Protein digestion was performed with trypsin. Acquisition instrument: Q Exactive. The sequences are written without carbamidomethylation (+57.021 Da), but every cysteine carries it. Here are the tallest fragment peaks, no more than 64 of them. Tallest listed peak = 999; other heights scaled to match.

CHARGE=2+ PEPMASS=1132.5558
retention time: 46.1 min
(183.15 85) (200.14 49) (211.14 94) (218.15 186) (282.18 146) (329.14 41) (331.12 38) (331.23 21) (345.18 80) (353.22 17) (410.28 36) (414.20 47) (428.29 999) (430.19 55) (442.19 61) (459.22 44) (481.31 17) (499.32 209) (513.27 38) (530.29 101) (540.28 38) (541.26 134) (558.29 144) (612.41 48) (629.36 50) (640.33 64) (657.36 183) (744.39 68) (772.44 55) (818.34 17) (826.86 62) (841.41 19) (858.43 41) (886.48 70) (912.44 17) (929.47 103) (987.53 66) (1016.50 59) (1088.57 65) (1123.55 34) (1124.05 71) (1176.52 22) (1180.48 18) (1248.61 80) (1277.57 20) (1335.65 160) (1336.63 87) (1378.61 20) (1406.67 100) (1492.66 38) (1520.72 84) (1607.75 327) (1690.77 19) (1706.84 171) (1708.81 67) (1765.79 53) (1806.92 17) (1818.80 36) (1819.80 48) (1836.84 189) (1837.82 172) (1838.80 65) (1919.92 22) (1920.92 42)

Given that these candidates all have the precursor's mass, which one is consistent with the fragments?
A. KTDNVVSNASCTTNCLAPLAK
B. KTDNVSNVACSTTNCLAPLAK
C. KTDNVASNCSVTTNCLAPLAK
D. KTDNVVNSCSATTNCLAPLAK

Answer: A, KTDNVVSNASCTTNCLAPLAK.

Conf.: very high, 99%
Peak assignments:
183.15,int. PL-CO
200.14,y2-H2O
211.14,int. PL
218.15,y2
282.18,int. LAP
329.14,int. DNV
331.12,int. TDN
331.23,y3
345.18,b3
353.22,int. APLA
410.28,y4-H2O
428.29,y4
430.19,int. TDNV
442.19,b4-NH3
459.22,b4
499.32,y5
530.29,a5
540.28,b5-H2O
541.26,b5-NH3
558.29,b5
612.41,y6
629.36,a6
640.33,b6-NH3
657.36,b6
744.39,b7
772.44,y7
818.34,b15-NH3++
826.86,b15++
841.41,b8-NH3
858.43,b8
886.48,y8
912.44,b9-NH3
929.47,b9
987.53,y9
1016.50,b10
1088.57,y10
1123.55,p-H2O++
1124.05,p-NH3++
1176.52,b11
1248.61,y11
1277.57,b12
1335.65,y12
1378.61,b13
1406.67,y13
1492.66,b14
1520.72,y14
1607.75,y15
1706.84,y16
1765.79,b16
1818.80,b17-H2O
1819.80,b17-NH3
1836.84,b17
1919.92,y18
1920.92,y18 13C